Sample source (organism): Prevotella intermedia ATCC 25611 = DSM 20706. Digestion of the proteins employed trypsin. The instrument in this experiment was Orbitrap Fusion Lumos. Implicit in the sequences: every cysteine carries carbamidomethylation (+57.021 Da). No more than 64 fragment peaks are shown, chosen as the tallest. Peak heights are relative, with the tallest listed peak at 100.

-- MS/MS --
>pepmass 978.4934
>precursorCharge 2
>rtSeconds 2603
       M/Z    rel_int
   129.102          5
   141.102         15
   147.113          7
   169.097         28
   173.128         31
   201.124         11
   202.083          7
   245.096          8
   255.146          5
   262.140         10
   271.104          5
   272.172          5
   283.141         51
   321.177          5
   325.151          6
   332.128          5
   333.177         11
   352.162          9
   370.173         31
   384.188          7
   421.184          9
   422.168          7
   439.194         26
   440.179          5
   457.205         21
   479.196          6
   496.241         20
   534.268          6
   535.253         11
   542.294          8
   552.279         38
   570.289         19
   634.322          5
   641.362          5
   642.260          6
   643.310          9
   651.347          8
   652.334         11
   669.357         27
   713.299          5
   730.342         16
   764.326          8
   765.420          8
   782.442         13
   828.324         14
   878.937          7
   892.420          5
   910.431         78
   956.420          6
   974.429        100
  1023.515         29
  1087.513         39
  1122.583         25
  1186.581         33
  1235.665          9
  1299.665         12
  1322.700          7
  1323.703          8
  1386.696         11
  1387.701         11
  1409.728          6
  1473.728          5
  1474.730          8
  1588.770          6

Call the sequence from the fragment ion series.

With a charge of 2+, the precursor at m/z 978.4934 amounts to 1954.972 Da as a neutral molecule.

Here is the y series, read from the C-terminus and starting from water plus a proton (19.018):
y1 147.113: +128.095 = K
y2 262.140: +115.027 = D
y3 333.177: +71.037 = A
y4 496.241: +163.064 = Y
y5 643.310: +147.069 = F
y6 730.342: +87.032 = S
y8 974.429: +244.087 = perhaps D + E, or M(+15.99) + P (order unknown)
y9 1087.513: +113.084 = L/I
y10 1186.581: +99.068 = V
y11 1299.665: +113.084 = L/I
y12 1386.696: +87.031 = S
y13 1473.728: +87.032 = S
What remains between the final y ion and the whole peptide (MH+)? 482.25 = an open gap

b series, read from the N-terminus, starting from a proton (1.007):
b2 201.124: +200.117 = perhaps L/I + S, or T + V (order unknown)
b 570.289: +369.165 = an open gap

From b 201.124, y 1473.728 and the neutral mass: 282.13 = an open gap

Partial sequence: [gap 200.117][gap 282.13]SSLVL[gap 244.087]SFYADK. L = Leu or Ile.

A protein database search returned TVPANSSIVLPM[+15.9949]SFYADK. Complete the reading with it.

Gap 200.117 -> TV (200.116)
Gap 282.13 -> PAN (282.133)
Gap 244.087 -> PM[+15.9949] (244.088)
Total: 1954.971 Da calculated, 1954.972 Da from the precursor.

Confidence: probable
Fragment matches: 147.113 [y1] | 262.140 [y2] | 333.177 [y3] | 496.241 [y4] | 643.310 [y5] | 730.342 [y6] | 974.429 [y8] | 1087.513 [y9] | 1186.581 [y10] | 1299.665 [y11] | 1386.696 [y12] | 1473.728 [y13] | 201.124 [b2] | 570.289 [b6] | 129.102 [y1-H2O] | 910.431 [y8-CH4SO] | 956.420 [y8-H2O] | 1023.515 [y9-CH4SO] | 535.253 [y9-H2O 2+] | 1122.583 [y10-CH4SO] | 1235.665 [y11-CH4SO] | 1322.700 [y12-CH4SO] | 1409.728 [y13-CH4SO] | 552.279 [b6-H2O] | 173.128 [a2] | 542.294 [a6] | 283.141 [internal PAN] | 332.128 [internal PM[+15.9949]S] | 370.173 [internal PANS] | 457.205 [internal PANSS] | 479.196 [internal PM[+15.9949]SF] | 642.260 [internal PM[+15.9949]SFY] | 713.299 [internal PM[+15.9949]SFYA] | 1323.703 [y12-CH4SO 13C] | 1387.701 [y12 13C] | 1474.730 [y13 13C]